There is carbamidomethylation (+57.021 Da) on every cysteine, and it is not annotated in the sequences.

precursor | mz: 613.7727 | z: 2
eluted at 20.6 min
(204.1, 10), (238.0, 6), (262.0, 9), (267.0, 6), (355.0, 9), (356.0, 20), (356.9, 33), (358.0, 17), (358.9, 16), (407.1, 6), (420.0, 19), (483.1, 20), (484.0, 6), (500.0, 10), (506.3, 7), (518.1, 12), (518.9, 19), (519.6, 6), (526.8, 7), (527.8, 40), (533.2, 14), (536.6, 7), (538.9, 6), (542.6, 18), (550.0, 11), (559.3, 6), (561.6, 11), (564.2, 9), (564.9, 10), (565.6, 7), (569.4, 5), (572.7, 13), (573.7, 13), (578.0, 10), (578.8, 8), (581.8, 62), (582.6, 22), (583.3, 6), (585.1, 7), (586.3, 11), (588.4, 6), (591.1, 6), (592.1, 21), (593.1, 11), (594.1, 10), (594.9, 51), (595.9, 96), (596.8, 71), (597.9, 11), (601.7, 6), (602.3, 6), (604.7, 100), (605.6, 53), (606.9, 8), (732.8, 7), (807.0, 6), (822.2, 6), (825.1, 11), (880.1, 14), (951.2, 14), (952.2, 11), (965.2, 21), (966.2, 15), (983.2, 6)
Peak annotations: y2 +GK = 204.1; y4 +SE = 420.0; y5 +L = 533.2; y5++ = 267.0; y8 +M(ox)EA = 880.1; y9 +A = 951.2; b7 = 807.0; p-H2O++ = 604.7; y9 13C = 952.2
Proposed sequence: M(ox)QAM(ox)EALSEGK
ID confidence: good
Other candidates: none
Mods: oxidation on M1 and oxidation on M4; Molecular formula: C48H83N13O20S2; Monoisotopic mass: 1225.5319 Da; Mass error: -0.8 ppm; Bond coverage: 5 of 10; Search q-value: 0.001; Precursor neutral mass: 1225.531 Da; Residues the ladder does not order: M1-Q2, M4-A6, S8-E9, G10-K11

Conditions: The proteins underwent trypsin digestion. Acquired with CID fragmentation. Fragment m/z values are accurate only to about 0.5.